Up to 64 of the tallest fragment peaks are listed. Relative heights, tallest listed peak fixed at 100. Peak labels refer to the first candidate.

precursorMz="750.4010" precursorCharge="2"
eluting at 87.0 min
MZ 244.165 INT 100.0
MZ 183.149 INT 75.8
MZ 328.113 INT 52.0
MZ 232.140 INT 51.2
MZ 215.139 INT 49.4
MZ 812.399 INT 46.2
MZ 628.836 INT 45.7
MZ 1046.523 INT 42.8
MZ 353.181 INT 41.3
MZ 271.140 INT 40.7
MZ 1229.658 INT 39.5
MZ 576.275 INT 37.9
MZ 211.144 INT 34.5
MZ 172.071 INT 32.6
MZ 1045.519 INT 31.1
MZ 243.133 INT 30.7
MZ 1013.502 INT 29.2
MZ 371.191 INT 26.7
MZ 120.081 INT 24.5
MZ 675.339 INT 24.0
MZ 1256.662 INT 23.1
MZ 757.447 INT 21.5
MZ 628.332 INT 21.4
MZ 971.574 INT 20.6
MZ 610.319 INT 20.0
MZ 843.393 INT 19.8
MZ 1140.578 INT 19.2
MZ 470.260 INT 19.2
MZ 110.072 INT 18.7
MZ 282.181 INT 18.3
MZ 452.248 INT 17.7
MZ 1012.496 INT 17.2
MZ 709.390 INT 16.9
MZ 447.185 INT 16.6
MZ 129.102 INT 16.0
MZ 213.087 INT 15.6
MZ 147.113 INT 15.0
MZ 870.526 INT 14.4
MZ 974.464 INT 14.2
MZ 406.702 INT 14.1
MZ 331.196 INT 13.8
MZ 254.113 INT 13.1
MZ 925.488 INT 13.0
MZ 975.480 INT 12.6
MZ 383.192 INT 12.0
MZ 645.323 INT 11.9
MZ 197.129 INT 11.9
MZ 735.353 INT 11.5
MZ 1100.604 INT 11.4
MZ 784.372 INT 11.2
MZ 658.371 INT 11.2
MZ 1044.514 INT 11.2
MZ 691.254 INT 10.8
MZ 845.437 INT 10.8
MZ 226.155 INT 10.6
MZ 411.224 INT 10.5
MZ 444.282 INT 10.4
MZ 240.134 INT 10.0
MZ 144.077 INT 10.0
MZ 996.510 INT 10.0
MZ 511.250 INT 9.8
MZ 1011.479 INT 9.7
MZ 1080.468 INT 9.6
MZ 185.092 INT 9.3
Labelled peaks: 129.102 [y1-H2O], 144.077 [a2], 147.113 [y1], 172.071 [b2], 226.155 [y2-H2O], 244.165 [y2], 254.113 [b3-NH3], 271.140 [b3], 331.196 [y3], 444.282 [y4], 658.371 [y6], 757.447 [y7], 870.526 [y8], 971.574 [y9], 1100.604 [y10], 1229.658 [y11]
ID: NGVEETLVVDLSPK
Chance of being right: 99%
Calculated mass: 1498.7879 Da
Error: -0.3 ppm
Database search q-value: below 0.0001
Organism: Bacillus subtilis
Stretches of unproven order: N1-G2, V9-D10
Likely co-fragmented peptide: EIQVVSAIPDDFTDNSQGSAIHVTQDGR (4+), giving 232.140 [y2], 243.133 [b2], 371.191 [b3], 470.260 [b4], 576.275 [y5], 675.339 [y6], 812.399 [y7], 925.488 [y8], 1140.578 [y11]

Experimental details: The study covers Escherichia coli and Bacillus subtilis subsp. subtilis 6051-HGW. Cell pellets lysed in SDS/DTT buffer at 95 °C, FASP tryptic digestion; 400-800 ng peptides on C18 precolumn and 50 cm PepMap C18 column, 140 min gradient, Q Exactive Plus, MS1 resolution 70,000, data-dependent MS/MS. Protein cleavage by trypsin. For these measurements the instrument was Q Exactive Plus and fragmentation was done by HCD.